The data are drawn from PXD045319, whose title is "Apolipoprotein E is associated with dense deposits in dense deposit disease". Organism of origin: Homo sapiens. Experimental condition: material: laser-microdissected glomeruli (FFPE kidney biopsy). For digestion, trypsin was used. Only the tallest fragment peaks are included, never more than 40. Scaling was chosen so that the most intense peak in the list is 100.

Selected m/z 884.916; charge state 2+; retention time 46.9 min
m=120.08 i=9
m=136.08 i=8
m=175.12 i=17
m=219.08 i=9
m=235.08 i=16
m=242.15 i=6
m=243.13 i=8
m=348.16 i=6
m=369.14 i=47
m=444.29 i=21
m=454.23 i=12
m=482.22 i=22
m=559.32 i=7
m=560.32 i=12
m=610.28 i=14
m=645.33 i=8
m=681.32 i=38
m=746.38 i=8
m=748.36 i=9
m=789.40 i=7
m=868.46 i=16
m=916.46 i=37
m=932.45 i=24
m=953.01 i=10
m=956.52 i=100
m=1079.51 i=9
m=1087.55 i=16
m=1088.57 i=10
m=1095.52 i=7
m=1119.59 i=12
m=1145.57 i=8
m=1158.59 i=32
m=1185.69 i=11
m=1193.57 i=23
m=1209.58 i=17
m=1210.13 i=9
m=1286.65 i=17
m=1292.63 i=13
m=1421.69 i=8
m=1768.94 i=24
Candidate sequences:
  SM[+15.9949]LEVNYPMEN[+0.9840]GIVR - 99%
Formula: C75H121N19O26S2 | Share of listed intensity explained: 24% | Backbone bonds with an ion: 9 of 14 | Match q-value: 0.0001 | Species: Homo sapiens | Measured neutral mass: 1767.817 Da | Order not shown by the fragments: S1-M2, P8-E10, G12-V14
Annotation:
ion	m/z
immonium Y	136.08
y1+	175.12
b2+	235.08
b3+	348.16
y4+	444.29
y5+	559.32
y8+	916.46
y9+	1079.51
y10+	1193.57
y11+	1292.63
y12+	1421.69